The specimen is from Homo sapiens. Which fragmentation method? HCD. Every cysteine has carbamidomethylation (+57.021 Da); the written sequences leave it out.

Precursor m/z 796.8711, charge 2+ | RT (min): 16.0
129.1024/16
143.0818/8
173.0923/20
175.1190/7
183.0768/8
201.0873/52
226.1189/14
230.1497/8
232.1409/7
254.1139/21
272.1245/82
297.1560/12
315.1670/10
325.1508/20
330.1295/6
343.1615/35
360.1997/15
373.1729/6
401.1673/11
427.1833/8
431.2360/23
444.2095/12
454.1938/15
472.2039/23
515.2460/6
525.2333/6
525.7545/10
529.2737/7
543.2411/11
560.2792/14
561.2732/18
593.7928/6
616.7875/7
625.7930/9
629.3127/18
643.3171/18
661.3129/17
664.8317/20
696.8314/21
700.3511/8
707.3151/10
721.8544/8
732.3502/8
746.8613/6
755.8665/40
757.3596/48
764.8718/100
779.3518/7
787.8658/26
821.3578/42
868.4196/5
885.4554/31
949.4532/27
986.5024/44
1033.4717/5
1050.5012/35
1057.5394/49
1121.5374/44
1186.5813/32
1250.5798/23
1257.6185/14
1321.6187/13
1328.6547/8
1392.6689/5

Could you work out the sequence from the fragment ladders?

With a charge of 2+, the precursor at m/z 796.8711 amounts to 1591.728 Da as a neutral molecule.

The y series goes from the C-terminus, and its starting value is water plus a proton (19.018):
y1 175.1190: +156.1012 = R
y2 232.1409: +57.0219 = G
y ion 360.1997: +128.0588 = a gap that could be Q, or A + G
y ion 431.2360: +71.0363 = A
y ion 560.2792: +129.0432 = E
y ion 707.3151: +147.0359 = M(+15.99)
y ion 821.3578: +114.0427 = N
y ion 949.4532: +128.0954 = K
y ion 1050.5012: +101.0480 = T
y ion 1121.5374: +71.0362 = A
y ion 1250.5798: +129.0424 = E
y ion 1321.6187: +71.0389 = A
From the final y ion to the whole peptide (MH+): 271.12 = a gap that could be D + R

b series, reading in from the N-terminus, initial value a proton (1.007):
b2 201.0873: +200.0800 = a gap that could be A + E
b3 272.1245: +71.0372 = A
b4 343.1615: +71.0370 = A
b5 472.2039: +129.0424 = E
b6 543.2411: +71.0372 = A
b ion 1033.4717: +490.2306 = an unread stretch

Partial sequence: (200.0800 Da)AAEATKNM[Oxidation]EA(128.0588 Da)GR.

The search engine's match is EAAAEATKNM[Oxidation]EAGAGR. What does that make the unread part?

The gap of 200.0800 is EA, calculated 200.080.
The gap of 128.0588 is GA, calculated 128.059.
Whole peptide: calculated 1591.726 Da, measured 1591.728.

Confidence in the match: very strong, 99%
Peak labels:
764.87  precursor-CH4SO^2+
272.12  b3
201.09  b2
1057.54  y11-CH4SO
757.36  y8-CH4SO
986.50  y10-CH4SO
1121.54  y11
821.36  y8
1050.50  y10
343.16  b4
1186.58  y12-CH4SO
885.46  y9-CH4SO
949.45  y9
787.87  precursor-H2O^2+
431.24  y5
1250.58  y12
472.20  b5
696.83  y14^2+
254.11  b3-H2O
664.83  y14-CH4SO^2+
173.09  a2
325.15  b4-H2O
629.31  y13-CH4SO^2+
643.32  y7-CH4SO
561.27  y11^2+
661.31  y13^2+
360.20  y4
454.19  b5-H2O
560.28  y6
1257.62  y13-CH4SO
1321.62  y13
444.21  a5
543.24  b6
707.32  y7
315.17  a4
525.75  y10^2+
625.79  y12^2+
732.35  y15^2+
143.08  internal AA
183.08  b2-H2O
700.35  y15-CH4SO^2+
1328.65  y14-CH4SO
230.15  internal TK
175.12  y1
232.14  y2
616.79  y12-H2O^2+
529.27  y11-CH4SO^2+
373.17  internal AEAT
525.23  b6-H2O
593.79  y12-CH4SO^2+
515.25  a6
1033.47  b10
868.42  b9-H2O